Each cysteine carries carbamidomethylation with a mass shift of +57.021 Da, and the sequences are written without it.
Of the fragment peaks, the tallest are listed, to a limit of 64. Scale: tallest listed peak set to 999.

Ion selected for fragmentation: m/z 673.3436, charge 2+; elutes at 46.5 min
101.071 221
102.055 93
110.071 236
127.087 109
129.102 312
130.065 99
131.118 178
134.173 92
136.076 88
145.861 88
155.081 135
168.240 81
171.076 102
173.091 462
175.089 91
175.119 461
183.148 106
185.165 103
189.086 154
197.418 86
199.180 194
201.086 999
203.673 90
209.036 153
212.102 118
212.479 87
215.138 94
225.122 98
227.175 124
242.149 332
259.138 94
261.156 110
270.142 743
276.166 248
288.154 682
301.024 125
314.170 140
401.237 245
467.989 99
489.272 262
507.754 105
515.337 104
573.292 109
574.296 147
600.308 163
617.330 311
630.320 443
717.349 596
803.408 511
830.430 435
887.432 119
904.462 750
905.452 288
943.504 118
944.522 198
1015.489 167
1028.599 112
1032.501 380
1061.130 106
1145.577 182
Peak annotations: 101.071: imm. Q, 102.055: imm. E, 173.091: a2, 175.119: y1, 201.086: b2, 259.138: y2-NH3, 276.166: y2, 314.170: b3, 489.272: y4, 507.754: y8-H2O++, 600.308: y5-NH3, 617.330: y5, 803.408: y6, 887.432: y7-NH3, 904.462: y7, 1015.489: y8-NH3
Best hit: AELQTWQNVTR (0.99)
Modifications: none; Precursor error: -4.4 ppm; Bond coverage: 8 of 10; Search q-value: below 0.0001; From protein: Putative heavy metal efflux pump protein CzcC (NITMOv2_2911, A0A0K2GFD8); Organism: Nitrospira moscoviensis; Stretches of unproven order: A1-E2, N8-V9
Apparently also in the isolation window: TSVLIISGPNTGGK/2 at m/z 672.38, with 189.086: b2, 261.156: y3, 288.154: b3, 401.237: b4, 630.320: y7, 717.349: y8, 830.430: y9

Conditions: Taxonomy: Nitrospira moscoviensis. Conditions of this sample: run type: fraction series; strain: M-1; genome: NZ_CP011801.1; material: cells; medium: NOB mineral salts medium with nitrite; setting: membrane bioreactor, steady state; extract: soluble protein fraction, high pH reversed-phase fractionated; fraction: high pH fraction 8. Protein digestion was performed with trypsin. Instrument used: Q Exactive.